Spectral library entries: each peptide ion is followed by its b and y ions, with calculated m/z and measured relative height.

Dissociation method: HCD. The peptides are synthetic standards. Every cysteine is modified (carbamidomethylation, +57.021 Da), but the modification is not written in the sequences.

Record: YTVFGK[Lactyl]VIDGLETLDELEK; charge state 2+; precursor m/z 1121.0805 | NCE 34
147.113,0.30 "y1" | 265.118,0.58 "b2" | 276.155,0.38 "y2" |
364.187,0.29 "b3" | 389.239,0.37 "y3" | 511.255,0.08 "b4" |
518.282,0.63 "y4" | 568.277,0.09 "b5" | 633.309,0.61 "y5" |
746.393,0.30 "y6" | 768.393,0.10 "b6" | 847.441,0.51 "y7" |
867.461,0.06 "b7" | 976.483,0.45 "y8" | 1089.567,0.16 "y9" |
1146.589,0.99 "y10" | 1261.616,0.83 "y11" | 1374.700,1.00 "y12" |
1473.768,0.56 "y13" | 1673.884,0.08 "y14" | 1730.906,0.25 "y15" |
1877.974,0.10 "y16"

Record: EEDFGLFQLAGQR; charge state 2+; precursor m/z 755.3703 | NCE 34
175.119,0.45 "y1" | 259.092,0.16 "b2" | 360.199,0.25 "y3" |
374.119,0.07 "b3" | 431.236,0.33 "y4" | 544.320,0.33 "y5" |
672.379,0.41 "y6" | 819.447,1.00 "y7" | 932.531,0.27 "y8" |
989.553,0.76 "y9" | 1136.621,0.24 "y10" | 1251.648,0.29 "y11"

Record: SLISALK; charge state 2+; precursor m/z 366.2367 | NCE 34
147.113,0.34 "y1" | 201.123,0.30 "b2" | 260.197,0.68 "y2" |
314.207,0.06 "b3" | 331.234,0.01 "y3" | 418.266,0.02 "y4" |
531.350,1.00 "y5" | 644.434,0.04 "y6"

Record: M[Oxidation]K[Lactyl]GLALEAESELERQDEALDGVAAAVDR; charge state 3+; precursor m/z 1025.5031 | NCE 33
175.119,0.59 "y1" | 348.159,0.82 "b2" | 405.180,0.61 "b3" |
518.264,0.12 "b4" | 589.301,0.22 "b5" | 602.326,0.15 "y6" |
758.416,0.91 "y8" | 793.400,0.15 "y15^2" | 873.442,0.17 "y9" |
914.463,0.14 "y17^2" | 1022.501,0.31 "y19^2" | 1087.022,0.16 "y20^2" |
1122.541,0.56 "y21^2" | 1186.606,0.24 "y12" | 1187.062,0.83 "y22^2" |
1187.558,0.83 "b21^2" | 1243.604,0.81 "y23^2" | 1279.122,0.91 "y24^2" |
1335.664,0.32 "y25^2" | 1364.175,1.00 "y26^2"

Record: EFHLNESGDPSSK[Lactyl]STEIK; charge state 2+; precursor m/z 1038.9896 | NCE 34
147.113,0.15 "y1" | 260.197,0.14 "y2" | 414.177,1.00 "b3" |
490.287,0.12 "y4" | 527.261,0.19 "b4" | 577.319,0.19 "y5" |
641.304,0.06 "b5" | 770.347,0.14 "b6" | 777.435,0.09 "y6" |
864.467,0.13 "y7" | 951.499,0.05 "y8" | 1029.427,0.26 "b9" |
1048.552,0.65 "y9" | 1220.600,0.07 "y11" | 1307.633,0.16 "y12" |
1436.675,0.05 "y13" | 1550.718,0.13 "y14" | 1663.802,0.07 "y15"

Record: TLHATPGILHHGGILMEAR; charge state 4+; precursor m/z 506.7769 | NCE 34
175.119,0.10 "y1" | 215.139,0.01 "b2" | 246.156,0.15 "y2" |
253.623,0.01 "y4^2" | 310.165,0.01 "y5^2" | 352.198,0.10 "b3" |
375.199,0.15 "y3" | 423.235,0.05 "b4" | 431.567,0.01 "b13^3" |
492.258,0.03 "y9^2" | 506.239,1.00 "y4" | 524.283,0.06 "b5" |
558.303,0.01 "y16^3" | 560.788,0.02 "y10^2" | 589.825,0.01 "b11^2" |
603.990,0.01 "y17^3" | 617.330,0.01 "b18^3" | 617.330,0.01 "y11^2" |
618.336,0.02 "b12^2" | 619.323,0.09 "y5" | 621.336,0.01 "b6" |
646.847,0.06 "b13^2" | 678.357,0.04 "b7" | 702.382,0.02 "y13^2" |
703.389,0.04 "b14^2" | 732.407,0.01 "y6" | 750.909,0.01 "y14^2" |
791.441,0.01 "b8" | 801.433,0.02 "y15^2" | 846.450,0.06 "y8" |
904.525,0.01 "b9" | 983.509,0.05 "y9" | 1041.584,0.01 "b10"

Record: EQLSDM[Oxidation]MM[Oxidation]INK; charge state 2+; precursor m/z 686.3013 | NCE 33
147.113,0.50 "y1" | 258.108,1.00 "b2" | 261.156,0.76 "y2" |
371.193,0.10 "b3" | 374.240,0.30 "y3" | 521.275,0.27 "y4" |
652.316,0.18 "y5" | 799.351,0.21 "y6" | 914.378,0.29 "y7" |
1001.410,0.74 "y8" | 1114.494,0.36 "y9"